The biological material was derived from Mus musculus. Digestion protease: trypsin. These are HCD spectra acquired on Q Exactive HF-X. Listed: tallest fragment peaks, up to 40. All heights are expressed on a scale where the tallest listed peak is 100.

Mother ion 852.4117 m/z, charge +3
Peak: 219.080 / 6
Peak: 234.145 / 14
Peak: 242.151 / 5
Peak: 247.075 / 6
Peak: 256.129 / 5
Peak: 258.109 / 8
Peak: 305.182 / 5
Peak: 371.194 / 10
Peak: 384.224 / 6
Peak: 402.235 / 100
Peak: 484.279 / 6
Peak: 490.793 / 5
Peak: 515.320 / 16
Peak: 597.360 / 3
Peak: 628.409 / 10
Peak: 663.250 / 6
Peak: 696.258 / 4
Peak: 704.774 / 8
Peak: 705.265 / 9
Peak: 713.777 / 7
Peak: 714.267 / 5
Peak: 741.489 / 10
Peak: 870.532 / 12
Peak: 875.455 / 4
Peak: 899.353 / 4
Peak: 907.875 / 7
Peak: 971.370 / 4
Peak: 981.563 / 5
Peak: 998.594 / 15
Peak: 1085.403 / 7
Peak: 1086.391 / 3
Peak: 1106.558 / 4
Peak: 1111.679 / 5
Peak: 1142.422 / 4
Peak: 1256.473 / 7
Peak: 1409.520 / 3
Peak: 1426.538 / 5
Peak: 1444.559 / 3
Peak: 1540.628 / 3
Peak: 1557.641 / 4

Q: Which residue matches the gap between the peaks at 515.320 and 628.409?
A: Observed 113.089, residue mass 113.084, matched to leucine or isoleucine (L/I).

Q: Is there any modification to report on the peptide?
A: The answer is no.

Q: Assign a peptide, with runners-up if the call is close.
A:
* NGPGFHNDMDGNSTIQELLIPASK [0.99]

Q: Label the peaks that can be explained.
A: 219.080: DM-CO internal | 234.145: y2 | 242.151: IQ internal | 247.075: DM internal | 256.129: PAS internal | 258.109: QE internal | 305.182: y3 | 371.194: IQE internal | 384.224: y4-H2O | 402.235: y4 | 484.279: IQEL internal | 490.793: y9-H2O^2 | 515.320: y5 | 628.409: y6 | 663.250: b13-H2O^2 | 713.777: b14-H2O^2 | 714.267: b14-NH3^2 | 741.489: y7 | 870.532: y8 | 907.875: b17^2 | 981.563: y9-NH3 | 998.594: y9 | 1085.403: b10 | 1111.679: y10 | 1256.473: b12 | 1426.538: b14-H2O | 1444.559: b14 | 1540.628: b15-NH3 | 1557.641: b15

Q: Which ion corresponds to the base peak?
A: m/z 402.235, ion y4, the last 4 residues (PASK), charge 1+.